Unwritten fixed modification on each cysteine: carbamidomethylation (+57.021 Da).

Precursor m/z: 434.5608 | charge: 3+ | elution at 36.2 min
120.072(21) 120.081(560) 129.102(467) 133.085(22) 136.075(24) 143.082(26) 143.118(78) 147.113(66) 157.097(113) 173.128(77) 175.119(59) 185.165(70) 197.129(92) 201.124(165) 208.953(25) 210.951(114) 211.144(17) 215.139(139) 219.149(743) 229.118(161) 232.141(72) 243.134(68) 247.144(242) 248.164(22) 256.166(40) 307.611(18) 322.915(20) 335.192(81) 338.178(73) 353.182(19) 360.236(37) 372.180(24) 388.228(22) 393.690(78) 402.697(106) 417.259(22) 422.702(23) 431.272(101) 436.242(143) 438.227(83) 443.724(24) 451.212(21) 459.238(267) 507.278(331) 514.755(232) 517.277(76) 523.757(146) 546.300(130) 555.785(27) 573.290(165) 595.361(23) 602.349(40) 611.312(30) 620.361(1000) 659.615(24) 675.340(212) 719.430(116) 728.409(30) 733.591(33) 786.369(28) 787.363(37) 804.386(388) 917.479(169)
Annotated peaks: [(175.119, "y1 +R"), (232.141, "y2 +G"), (360.236, "y3 +K"), (431.272, "y4 +A"), (546.300, "y5 +D"), (675.340, "y6 +E"), (338.178, "y6++"), (804.386, "y7 +E"), (402.697, "y7++"), (459.238, "y8++ +I"), (523.757, "y9++ +E"), (573.290, "y10++ +V"), (157.097, "b2 +GV"), (256.166, "b3 +V"), (786.369, "y7-H2O"), (787.363, "y7-NH3"), (393.690, "y7-H2O++"), (514.755, "y9-H2O++"), (129.102, "a2"), (372.180, "EIE internal")]
Hits:
1. GVVEIEEDAKGR (prob. 0.99)
PTMs: none | Calculated mass: 1300.6623 Da | Error: -1.3 ppm | Share of listed intensity explained: 35% | Measured neutral mass: 1300.661 Da | Residues the ladder does not order: G1-V2
Further peaks fit a co-eluting peptide: FVIATSTK (2+), giving y1 147.113, b2 247.144, y3 335.192, y4 436.242, y5 507.278, y6 620.361, y7 719.430

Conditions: The digestion used trypsin. Run on Q Exactive, fragmented with HCD.